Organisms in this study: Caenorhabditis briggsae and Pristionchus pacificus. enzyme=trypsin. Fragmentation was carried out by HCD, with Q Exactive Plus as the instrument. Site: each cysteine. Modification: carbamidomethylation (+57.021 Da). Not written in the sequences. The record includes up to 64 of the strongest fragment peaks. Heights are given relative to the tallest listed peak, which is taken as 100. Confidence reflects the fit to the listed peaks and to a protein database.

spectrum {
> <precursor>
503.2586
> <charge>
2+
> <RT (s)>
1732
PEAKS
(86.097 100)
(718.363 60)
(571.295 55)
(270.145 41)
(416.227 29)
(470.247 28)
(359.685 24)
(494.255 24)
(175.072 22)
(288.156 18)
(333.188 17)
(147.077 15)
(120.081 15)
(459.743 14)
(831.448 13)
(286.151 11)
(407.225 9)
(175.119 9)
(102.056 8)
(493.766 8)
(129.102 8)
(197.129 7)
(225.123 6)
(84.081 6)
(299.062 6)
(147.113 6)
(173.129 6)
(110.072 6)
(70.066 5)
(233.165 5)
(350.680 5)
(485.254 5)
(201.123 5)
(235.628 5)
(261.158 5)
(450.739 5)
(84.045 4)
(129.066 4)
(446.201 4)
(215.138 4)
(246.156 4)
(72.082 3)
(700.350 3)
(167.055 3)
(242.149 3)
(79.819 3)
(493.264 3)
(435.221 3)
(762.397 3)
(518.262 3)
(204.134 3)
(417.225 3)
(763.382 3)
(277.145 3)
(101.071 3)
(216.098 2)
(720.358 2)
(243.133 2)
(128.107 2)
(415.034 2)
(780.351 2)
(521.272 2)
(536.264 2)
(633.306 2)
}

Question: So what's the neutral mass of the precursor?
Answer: Taking the proton mass 1.00728 off the m/z and then multiplying by 2 gives 1004.503 Da.

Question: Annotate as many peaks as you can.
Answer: 175.12 (y1 +R) | 246.16 (y2 +A) | 333.19 (y3 +S) | 470.25 (y4 +H) | 235.63 (y4²⁺) | 571.30 (y5 +T) | 286.15 (y5²⁺) | 718.36 (y6 +F) | 359.69 (y6²⁺) | 831.45 (y7 +L) | 416.23 (y7²⁺) | 459.74 (y8²⁺ +S) | 175.07 (b2 +SS) | 288.16 (b3 +L) | 435.22 (b4 +F) | 277.15 (y5-H2O²⁺) | 700.35 (y6-H2O) | 350.68 (y6-H2O²⁺) | 407.23 (y7-H2O²⁺) | 450.74 (y8-H2O²⁺) | 270.15 (b3-H2O) | 518.26 (b5-H2O) | 147.08 (a2) | 494.26 (p-H2O²⁺) | 173.13 (internal SL-CO) | 201.12 (internal SL) | 233.17 (internal LF-CO) | 261.16 (internal LF) | 86.10 (immonium L/I) | 110.07 (immonium H) | 120.08 (immonium F)

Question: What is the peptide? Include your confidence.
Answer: SSLFTHSAR
P(correct): 0.99

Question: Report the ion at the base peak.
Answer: The peak at m/z 86.097 belongs to immonium L/I, i.e. the immonium ion of leucine or isoleucine.

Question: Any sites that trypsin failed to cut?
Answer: None present.